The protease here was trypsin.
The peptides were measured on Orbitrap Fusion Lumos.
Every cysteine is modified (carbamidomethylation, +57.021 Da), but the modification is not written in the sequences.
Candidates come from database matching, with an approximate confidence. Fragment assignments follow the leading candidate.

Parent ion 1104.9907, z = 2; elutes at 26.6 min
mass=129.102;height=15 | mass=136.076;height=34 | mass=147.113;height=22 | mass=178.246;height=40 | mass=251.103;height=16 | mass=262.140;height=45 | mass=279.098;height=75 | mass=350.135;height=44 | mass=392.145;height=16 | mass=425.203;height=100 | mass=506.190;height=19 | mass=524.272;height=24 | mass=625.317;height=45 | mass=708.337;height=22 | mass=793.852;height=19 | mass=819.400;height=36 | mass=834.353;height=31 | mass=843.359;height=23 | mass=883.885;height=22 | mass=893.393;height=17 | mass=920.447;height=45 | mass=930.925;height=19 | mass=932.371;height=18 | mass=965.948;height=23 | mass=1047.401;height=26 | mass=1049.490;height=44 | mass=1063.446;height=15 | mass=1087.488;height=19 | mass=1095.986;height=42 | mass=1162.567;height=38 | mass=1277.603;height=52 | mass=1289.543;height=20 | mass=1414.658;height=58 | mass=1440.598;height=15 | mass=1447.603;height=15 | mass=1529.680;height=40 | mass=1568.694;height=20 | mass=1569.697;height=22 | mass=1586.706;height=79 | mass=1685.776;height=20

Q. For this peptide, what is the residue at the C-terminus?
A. Lysine, K.

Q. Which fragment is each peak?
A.
- y1-H2O, 129.10
- immonium Y, 136.08
- y1, 147.11
- a2, 251.10
- y2, 262.14
- b2, 279.10
- b3, 350.14
- y3, 425.20
- b5-H2O, 506.19
- y4, 524.27
- y5, 625.32
- y14^2, 793.85
- y7, 819.40
- b16-H2O^2, 834.35
- b16^2, 843.36
- b17-H2O^2, 883.89
- y8, 920.45
- b9, 932.37
- y18^2, 965.95
- b10, 1047.40
- y9, 1049.49
- precursor-H2O^2, 1095.99
- y10, 1162.57
- y11, 1277.60
- y12, 1414.66
- b14, 1447.60
- y13, 1529.68
- y14-H2O, 1568.69
- y14-H2O 13C, 1569.70
- y14, 1586.71
- y15, 1685.78

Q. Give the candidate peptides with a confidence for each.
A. YDASSVGN[Deamidated]HDIETGHTVYDK
Certainty: good, 90%

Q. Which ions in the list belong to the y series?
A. y1, y2, y3, y4, y5, y7, y8, y9, y10, y11, y12, y13, y14, y15 and y18.